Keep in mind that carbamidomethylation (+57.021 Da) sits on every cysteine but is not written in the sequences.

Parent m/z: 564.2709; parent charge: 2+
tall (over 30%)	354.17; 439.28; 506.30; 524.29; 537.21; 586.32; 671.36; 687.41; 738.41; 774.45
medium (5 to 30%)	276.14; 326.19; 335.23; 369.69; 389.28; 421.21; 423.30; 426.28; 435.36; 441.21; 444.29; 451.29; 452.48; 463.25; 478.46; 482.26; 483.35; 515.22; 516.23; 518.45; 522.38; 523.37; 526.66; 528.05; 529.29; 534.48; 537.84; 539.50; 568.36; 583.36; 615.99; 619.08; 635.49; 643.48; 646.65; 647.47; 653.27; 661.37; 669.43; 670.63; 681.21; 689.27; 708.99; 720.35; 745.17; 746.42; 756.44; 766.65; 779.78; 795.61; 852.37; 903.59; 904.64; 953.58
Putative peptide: (-17.03)-QEISTFYTR
How sure: firm
Mods: cyclisation to pyroglutamate on the N-terminus
Calculated mass: 1126.5295 Da
Error: -2.0 ppm
Bond coverage: 7 of 8
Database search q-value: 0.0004
Measured neutral mass: 1126.527 Da
Residues whose order the peaks leave open: Q1-E2
Peak identities:
y2: 276.14
a3: 326.19
b3: 354.17
y3-H2O: 421.21
b4-H2O: 423.30
y3: 439.28
b4: 441.21
y7 2+: 444.29
b5-H2O: 524.29
y4: 586.32
a6: 661.37
b6-H2O: 671.36
y5: 687.41
b6: 689.27
y6: 774.45
b7: 852.37
b8: 953.58

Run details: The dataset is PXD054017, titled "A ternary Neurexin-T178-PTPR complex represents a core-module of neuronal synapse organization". Species listed for the study: Mus musculus and Rattus norvegicus. Conditions of this sample: material: brain membrane fraction; genotype: NRX3 knockout; treatment: affinity purification with anti-NRX3; method: Orbitrap Elite, CID top10. Enzymatic digestion was performed using trypsin. Spectra were acquired by CID fragmentation. Fragment m/z values are accurate only to about 0.5.